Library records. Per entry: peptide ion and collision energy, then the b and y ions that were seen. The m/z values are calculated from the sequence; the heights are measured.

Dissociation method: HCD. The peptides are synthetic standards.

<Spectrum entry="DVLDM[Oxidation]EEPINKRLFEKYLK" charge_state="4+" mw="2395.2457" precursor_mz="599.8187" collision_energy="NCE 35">
<mz>147.1128 215.1026 260.1969 328.1867 414.2367 423.2602 443.2137 516.9802 548.8293 551.3552 652.0204 669.8983 680.3978 690.3627 726.4403 728.0574 774.9667 839.4880 904.0093 977.5270 1035.0404</mz>
<intensity>44 70 27 4 2 11 3 13 2 6 21 15 2 40 5 26 100 27 36 9 9</intensity>
<label>"y1" "b2" "y2" "b3" "y6 2+" "y3" "b4" "y12 3+" "y8 2+" "y4" "y15 3+" "y10 2+" "y5" "y16 3+" "y11 2+" "y17 3+" "y12 2+" "y13 2+" "y14 2+" "y15 2+" "y16 2+"</label>
</Spectrum>

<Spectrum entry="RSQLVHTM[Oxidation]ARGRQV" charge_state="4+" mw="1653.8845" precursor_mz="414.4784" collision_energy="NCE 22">
<mz>118.0863 186.6031 243.1452 292.6794 357.8541 361.2088 372.1990 390.8769 411.7327 467.7480 471.2578 485.2831 536.2775 584.3515 585.8116 642.3537</mz>
<intensity>2 2 5 2 29 11 25 6 2 27 2 49 100 18 15 2</intensity>
<label>"y1" "b3 2+" "b4 2+" "b5 2+" "y9 3+" "b6 2+" "b3" "y10 3+" "b7 2+" "y8 2+" "y12 3+" "b4" "y9 2+" "b5" "y10 2+" "y11 2+"</label>
</Spectrum>

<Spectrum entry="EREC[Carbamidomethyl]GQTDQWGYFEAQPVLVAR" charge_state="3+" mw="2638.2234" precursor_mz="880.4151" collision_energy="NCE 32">
<mz>175.1190 246.1561 327.7185 345.2245 458.3085 557.3770 575.2242 645.7620 654.4297 674.2728 755.8044 760.3043 782.4883 829.3386 853.5254 861.3519 893.8599 976.3789 982.5680 993.4078 1104.4375 1129.6365 1290.5167 1292.6997 1347.5382 1349.7212 1510.6016 1535.8005</mz>
<intensity>13 11 6 12 12 6 4 5 100 22 4 12 27 3 49 5 2 23 36 4 31 38 11 12 16 20 9 3</intensity>
<label>"y1" "y2" "y6 2+" "y3" "y4" "y5" "b4" "b10 2+" "y6" "b11 2+" "b12 2+" "b6" "y7" "b13 2+" "y8" "b7" "b14 2+" "b8" "y9" "b16 2+" "b9" "y10" "b10" "y11" "b11" "y12" "b12" "y13"</label>
</Spectrum>